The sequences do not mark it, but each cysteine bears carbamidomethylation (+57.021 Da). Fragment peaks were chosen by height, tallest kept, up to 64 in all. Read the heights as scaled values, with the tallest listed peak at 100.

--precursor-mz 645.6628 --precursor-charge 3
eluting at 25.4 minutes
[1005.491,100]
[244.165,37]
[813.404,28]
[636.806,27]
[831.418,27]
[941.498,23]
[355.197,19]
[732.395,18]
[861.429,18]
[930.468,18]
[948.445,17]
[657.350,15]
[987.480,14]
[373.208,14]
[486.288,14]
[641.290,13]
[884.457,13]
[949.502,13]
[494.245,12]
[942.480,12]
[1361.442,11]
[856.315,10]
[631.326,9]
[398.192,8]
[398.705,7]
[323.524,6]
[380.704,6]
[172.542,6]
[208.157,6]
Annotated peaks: [(244.165, "y2"), (373.208, "y3"), (486.288, "y4"), (732.395, "y6"), (861.429, "y7"), (1005.491, "y9"), (657.350, "b6"), (831.418, "b8"), (355.197, "y3-H2O"), (930.468, "y8-H2O"), (941.498, "y9-CH4SO"), (987.480, "y9-H2O"), (494.245, "y9-H2O 2+"), (813.404, "b8-H2O")]
Peptide candidates:
1. IKDNSVSSVGSEM(+15.99)VIEPK [90%]
PTMs: oxidation on M13
Calculated monoisotopic mass: 1933.9667 Da
Precursor mass error: -0.0 ppm
Intensity explained: 68%
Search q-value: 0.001
Neutral mass: 1933.967 Da
Order taken from the database: I1-V6, G10-S11, M13-V14, P17-K18

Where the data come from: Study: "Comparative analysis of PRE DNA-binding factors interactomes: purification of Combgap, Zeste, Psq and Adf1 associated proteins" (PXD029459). Sampled organism(s): Drosophila melanogaster. Sample details: strain: S2 cells; material: nuclear extract; extract: immunoprecipitation eluate. Protein cleavage by trypsin. Spectra from Orbitrap Fusion Lumos.